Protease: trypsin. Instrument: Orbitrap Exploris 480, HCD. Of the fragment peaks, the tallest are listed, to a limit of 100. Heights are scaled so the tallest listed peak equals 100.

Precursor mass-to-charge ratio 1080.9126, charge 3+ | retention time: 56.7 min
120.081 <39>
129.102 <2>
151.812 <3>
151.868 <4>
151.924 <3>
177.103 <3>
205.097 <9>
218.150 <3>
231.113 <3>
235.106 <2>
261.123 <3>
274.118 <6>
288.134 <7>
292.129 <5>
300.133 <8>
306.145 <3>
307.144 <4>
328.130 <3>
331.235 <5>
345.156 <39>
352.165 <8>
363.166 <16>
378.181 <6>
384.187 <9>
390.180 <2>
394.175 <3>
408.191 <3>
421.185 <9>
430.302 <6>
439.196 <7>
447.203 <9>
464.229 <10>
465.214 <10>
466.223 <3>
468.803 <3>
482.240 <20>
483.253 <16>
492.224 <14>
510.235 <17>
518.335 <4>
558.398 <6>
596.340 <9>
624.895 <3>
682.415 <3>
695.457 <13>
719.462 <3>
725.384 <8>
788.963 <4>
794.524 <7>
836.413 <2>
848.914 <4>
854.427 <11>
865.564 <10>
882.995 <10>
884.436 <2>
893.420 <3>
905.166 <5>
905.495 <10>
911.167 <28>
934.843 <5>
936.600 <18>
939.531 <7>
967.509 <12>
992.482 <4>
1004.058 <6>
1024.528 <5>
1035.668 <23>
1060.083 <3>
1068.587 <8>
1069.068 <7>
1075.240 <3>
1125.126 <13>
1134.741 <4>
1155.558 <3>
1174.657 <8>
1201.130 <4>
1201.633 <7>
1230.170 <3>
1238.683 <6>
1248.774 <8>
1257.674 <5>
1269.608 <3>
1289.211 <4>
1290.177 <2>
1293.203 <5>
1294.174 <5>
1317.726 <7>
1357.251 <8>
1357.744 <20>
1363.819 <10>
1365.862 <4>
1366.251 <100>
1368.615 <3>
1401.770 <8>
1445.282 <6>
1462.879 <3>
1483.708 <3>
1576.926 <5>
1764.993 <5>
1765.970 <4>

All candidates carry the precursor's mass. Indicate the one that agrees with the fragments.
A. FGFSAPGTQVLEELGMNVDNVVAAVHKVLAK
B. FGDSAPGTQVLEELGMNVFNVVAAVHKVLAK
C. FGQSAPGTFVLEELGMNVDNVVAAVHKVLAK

A, which is FGFSAPGTQVLEELGMNVDNVVAAVHKVLAK.

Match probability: 99%
Peaks accounted for: y26^2 = 1366.251, imm F = 120.081, y10 = 1035.668, y26-17^2 = 1357.744, a5 = 482.240, y9 = 936.600, b5 = 510.235, int PGTQV = 483.253, int GFSA = 363.166, b5-18 = 492.224, y6 = 695.457, y21^2 = 1125.126, y13 = 1363.819, y8 = 865.564, y17^2 = 882.995, b2 = 205.097, int PGTQ = 384.187, b4-18 = 421.185, int PGTQVL = 596.340, y20^2 = 1068.587, y12 = 1248.774, b3 = 352.165, y26-18^2 = 1357.251, y27^2 = 1401.770, y22^2 = 1174.657, y7 = 794.524, y18^2 = 939.531, y25^2 = 1317.726, int FSA-18 = 288.134, b4 = 439.196, y4 = 430.302, y23^2 = 1238.683, int GFS-18 = 274.118, y28^2 = 1445.282, y19^2 = 1004.058, y5 = 558.398, y3 = 331.235, int GFS = 292.129, y17 = 1764.993, y15 = 1576.926, y24^2 = 1289.211, y10^2 = 518.335, b10 = 992.482, y11 = 1134.741, y15^2 = 788.963, y2 = 218.150, y12^2 = 624.895, int FSA = 306.145, y23-17^2 = 1230.170, y14 = 1462.879, b9 = 893.420, y13^2 = 682.415, a2 = 177.103, y9^2 = 468.803, y20-17^2 = 1060.083, precursor-17^3 = 1075.240, int FS = 235.106, y1-18 = 129.102